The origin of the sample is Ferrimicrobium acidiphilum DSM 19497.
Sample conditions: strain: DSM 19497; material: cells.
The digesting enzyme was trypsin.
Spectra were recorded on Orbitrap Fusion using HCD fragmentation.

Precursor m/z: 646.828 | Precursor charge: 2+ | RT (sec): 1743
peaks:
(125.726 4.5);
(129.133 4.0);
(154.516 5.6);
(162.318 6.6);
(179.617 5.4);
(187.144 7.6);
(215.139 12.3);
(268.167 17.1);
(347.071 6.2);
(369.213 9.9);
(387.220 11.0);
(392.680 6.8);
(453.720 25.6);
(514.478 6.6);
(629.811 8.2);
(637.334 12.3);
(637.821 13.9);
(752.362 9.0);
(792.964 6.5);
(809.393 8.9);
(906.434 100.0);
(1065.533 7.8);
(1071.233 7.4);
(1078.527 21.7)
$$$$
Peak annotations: 637.334: y5, 752.362: y6 +N[+0.9840], 809.393: y7 +G, 906.434: y8 +P, 453.720: y8 2+, 1078.527: y10 +AT, 215.139: b2 +IT, 387.220: b4 +AT, 268.167: b3-H2O, 369.213: b4-H2O, 187.144: a2, 637.821: precursor-H2O 2+
Match: ITATPGN[+0.9840]SFLDR (0.90)
Molecular formula: C56H89N15O20 | Explained intensity: 77% | Cleavages seen: 5 of 11 | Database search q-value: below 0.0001 | Source protein: Potassium-transporting ATPase ATP-binding subunit (kdpB2, A0A0D8FT20) | Species: Ferrimicrobium acidiphilum | Neutral mass: 1291.641 Da